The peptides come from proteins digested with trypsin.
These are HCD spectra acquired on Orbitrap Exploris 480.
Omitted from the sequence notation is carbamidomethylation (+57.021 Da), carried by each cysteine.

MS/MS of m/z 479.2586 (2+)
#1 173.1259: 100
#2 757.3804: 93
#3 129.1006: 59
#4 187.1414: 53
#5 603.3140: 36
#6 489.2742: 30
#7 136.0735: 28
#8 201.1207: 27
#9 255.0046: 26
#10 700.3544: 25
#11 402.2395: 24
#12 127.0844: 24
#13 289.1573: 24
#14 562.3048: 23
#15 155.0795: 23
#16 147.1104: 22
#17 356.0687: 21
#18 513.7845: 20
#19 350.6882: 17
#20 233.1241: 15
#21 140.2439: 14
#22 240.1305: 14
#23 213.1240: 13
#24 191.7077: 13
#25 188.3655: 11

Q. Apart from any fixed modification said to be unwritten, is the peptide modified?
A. None.

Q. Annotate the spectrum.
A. 289.1573 y3, 402.2395 y4, 489.2742 y5, 603.3140 y6, 700.3544 y7, 350.6882 y7(2+), 757.3804 y8, 201.1207 b2, 240.1305 b3-H2O, 173.1259 a2, 127.0844 GP-CO internal, 155.0795 GP internal

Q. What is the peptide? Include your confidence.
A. SLGPNSLGGR
Confidence in the match: high, 99%

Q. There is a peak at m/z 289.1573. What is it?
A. The m/z 289.1573 peak is y3, meaning the last 3 residues (GGR), charge 1+.

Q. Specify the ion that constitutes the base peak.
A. That's a2 at m/z 173.1259, in other words the first 2 residues (SL), charge 1+, minus CO.

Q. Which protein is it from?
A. Protein SIEVE ELEMENT OCCLUSION A (SEOA, Q93XX2), residues 108 to 117 (not unique: other genes encoding it, 2).

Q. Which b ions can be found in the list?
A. b2.